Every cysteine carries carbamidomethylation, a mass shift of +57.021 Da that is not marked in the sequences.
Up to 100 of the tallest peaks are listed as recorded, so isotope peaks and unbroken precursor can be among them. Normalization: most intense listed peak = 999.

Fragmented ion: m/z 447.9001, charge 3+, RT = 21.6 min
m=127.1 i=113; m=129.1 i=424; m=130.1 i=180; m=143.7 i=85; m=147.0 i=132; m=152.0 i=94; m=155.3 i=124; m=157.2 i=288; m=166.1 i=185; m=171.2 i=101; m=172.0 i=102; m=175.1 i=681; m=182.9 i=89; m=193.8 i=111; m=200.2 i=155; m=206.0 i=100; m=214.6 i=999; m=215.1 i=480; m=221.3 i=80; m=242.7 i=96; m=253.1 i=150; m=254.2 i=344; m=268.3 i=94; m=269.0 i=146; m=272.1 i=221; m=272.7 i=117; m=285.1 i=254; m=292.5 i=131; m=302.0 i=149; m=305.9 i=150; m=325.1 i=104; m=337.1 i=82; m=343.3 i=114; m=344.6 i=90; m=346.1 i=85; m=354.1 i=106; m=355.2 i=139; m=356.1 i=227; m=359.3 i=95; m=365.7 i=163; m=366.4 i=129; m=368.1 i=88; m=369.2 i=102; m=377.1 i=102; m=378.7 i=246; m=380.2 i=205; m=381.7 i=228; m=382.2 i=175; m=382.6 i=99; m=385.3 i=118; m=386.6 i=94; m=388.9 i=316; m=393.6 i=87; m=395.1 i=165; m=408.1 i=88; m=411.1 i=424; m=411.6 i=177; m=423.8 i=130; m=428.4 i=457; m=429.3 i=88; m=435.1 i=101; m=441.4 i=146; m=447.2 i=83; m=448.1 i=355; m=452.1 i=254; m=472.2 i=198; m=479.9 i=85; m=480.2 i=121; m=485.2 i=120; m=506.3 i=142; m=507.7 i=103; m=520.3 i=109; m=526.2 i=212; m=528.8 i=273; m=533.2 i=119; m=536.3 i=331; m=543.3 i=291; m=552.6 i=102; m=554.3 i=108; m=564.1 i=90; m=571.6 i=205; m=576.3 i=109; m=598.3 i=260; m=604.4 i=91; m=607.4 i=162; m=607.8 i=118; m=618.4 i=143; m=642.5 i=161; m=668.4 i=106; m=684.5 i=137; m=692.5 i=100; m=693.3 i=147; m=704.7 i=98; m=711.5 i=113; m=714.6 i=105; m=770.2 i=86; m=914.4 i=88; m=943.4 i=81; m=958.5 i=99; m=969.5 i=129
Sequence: KAAIGGGEDDPRR
Certainty: 99%
PTMs: none
Formula: C54H92N20O20
Monoisotopic mass: 1340.6797 Da
Matched intensity: 25%
Bond coverage: 10 of 12
Species: Chlamydomonas reinhardtii
Precursor neutral mass: 1340.678 Da
Order not shown by the fragments: G6-E8
Peak assignments:
175.1  y1
200.2  b2
214.6  y3++
254.2  b3-NH3
428.4  y3
429.3  y3 isotope
441.4  b5
479.9  y9++
506.3  b11++
536.3  y10++
543.3  y4
607.4  y12++
684.5  b8
914.4  b10
958.5  y9

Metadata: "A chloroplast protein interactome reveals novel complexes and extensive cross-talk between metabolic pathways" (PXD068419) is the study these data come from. Source organism: Chlamydomonas reinhardtii. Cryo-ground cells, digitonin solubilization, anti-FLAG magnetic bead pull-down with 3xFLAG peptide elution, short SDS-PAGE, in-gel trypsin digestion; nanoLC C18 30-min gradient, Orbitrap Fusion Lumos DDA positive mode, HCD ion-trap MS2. Sample conditions: material: cells; genotype: expressing Venus-3xFLAG-tagged chloroplast protein; treatment: anti-FLAG affinity purification; medium: TP medium, air bubbling, 150 umol photons m-2 s-1 light; extract: FLAG pull-down eluate, in-gel tryptic digest. Digestion enzyme: trypsin. MS used: Orbitrap Fusion Lumos. Fragment tolerance: 0.5 m/z.